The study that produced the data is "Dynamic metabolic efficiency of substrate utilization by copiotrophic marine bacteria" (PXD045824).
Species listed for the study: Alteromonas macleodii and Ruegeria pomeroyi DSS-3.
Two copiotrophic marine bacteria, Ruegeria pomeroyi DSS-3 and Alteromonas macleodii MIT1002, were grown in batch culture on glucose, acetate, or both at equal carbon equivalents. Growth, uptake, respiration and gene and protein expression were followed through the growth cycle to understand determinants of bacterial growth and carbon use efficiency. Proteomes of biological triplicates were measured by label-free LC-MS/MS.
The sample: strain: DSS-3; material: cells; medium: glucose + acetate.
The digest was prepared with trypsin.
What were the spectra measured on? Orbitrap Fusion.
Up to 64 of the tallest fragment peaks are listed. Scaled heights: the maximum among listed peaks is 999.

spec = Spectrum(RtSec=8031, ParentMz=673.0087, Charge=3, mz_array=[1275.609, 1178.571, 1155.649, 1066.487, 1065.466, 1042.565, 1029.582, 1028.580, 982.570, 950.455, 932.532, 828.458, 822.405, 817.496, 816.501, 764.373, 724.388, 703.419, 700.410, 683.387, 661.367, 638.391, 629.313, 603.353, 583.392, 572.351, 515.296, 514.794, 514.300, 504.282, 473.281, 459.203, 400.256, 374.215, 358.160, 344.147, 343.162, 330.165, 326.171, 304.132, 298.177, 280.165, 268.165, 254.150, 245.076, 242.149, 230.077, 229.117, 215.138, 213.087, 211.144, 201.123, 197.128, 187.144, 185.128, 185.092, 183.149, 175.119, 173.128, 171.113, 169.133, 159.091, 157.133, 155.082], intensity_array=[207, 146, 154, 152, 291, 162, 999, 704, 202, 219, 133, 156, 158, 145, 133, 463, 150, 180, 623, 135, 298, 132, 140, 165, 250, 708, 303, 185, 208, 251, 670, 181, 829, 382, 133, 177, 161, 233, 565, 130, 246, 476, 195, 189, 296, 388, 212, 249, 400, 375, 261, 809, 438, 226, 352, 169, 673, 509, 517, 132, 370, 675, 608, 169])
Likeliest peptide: AITIDEVPLDWCFNPGVK
Confidence: confident
Formula: C93H141N21O27S; Precursor error: +0.8 ppm; Matched intensity: 30%; Backbone bonds with an ion: 9 of 17; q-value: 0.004; Source protein: Cyclase, putative (SPO0835, Q5LV67); Species: Ruegeria pomeroyi; Neutral mass: 2016.004 Da; Residues the ladder does not order: A1-I2, T3-V7, P15-K18
Ions assigned: y4 = 400.256 | imm W = 159.091 | a2 = 157.133 | internal EVP = 326.171 | y7 = 764.373 | b2 = 185.128 | y6 = 661.367 | y9 = 1065.466 | internal TID = 330.165 | y8 = 950.455 | y5 = 514.300 | y11 = 1275.609 | b3-H2O = 268.165 | internal PGV = 254.150 | internal DEV = 344.147 | b7-H2O = 724.388 | y10 = 1178.571 | y11-H2O++ = 629.313 | internal IDE = 358.160